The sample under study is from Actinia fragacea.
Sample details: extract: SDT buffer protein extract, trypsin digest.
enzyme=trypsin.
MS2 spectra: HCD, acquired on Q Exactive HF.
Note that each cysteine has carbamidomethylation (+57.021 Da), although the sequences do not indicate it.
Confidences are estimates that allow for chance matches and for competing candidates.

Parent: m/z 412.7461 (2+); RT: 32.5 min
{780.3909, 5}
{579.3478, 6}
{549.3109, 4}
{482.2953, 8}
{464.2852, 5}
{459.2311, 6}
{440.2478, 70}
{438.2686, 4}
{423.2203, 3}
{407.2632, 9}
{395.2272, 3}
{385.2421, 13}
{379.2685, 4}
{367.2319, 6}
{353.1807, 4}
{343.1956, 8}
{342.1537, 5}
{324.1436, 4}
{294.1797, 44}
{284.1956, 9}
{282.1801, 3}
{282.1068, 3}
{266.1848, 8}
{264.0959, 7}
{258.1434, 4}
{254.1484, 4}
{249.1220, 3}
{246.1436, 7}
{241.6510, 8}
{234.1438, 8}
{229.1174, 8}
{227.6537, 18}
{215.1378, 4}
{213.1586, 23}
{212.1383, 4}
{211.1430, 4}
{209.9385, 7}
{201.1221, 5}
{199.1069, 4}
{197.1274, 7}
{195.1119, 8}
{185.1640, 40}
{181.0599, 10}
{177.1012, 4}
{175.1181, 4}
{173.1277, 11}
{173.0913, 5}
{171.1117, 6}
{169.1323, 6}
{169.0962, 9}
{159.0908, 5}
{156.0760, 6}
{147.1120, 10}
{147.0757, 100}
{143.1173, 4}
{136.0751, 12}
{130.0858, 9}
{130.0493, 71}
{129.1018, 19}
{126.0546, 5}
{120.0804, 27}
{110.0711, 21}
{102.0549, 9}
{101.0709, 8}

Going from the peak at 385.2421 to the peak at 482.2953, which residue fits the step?
Delta = 97.0532; match: proline (P) (residue mass 97.0528).

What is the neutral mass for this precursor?
Result 823.478 Da; calc: (m/z − 1.00728) × 2.

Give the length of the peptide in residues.
Residues: 8.

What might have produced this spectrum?
LASLPPVQ [fairly high]

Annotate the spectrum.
{"101.0709": "Q immonium", "130.0493": "y1-NH3", "147.0757": "y1", "169.1323": "int PV-CO", "173.1277": "int SL-CO", "195.1119": "int PP", "197.1274": "int PV", "201.1221": "int SL", "211.1430": "int LP", "229.1174": "y2-NH3", "246.1436": "y2", "254.1484": "b3-H2O", "294.1797": "int PPV", "343.1956": "y3", "367.2319": "b4-H2O", "385.2421": "b4", "395.2272": "int SLPP", "407.2632": "int LPPV", "423.2203": "y4-NH3", "440.2478": "y4", "464.2852": "b5-H2O", "482.2953": "b5", "579.3478": "b6"}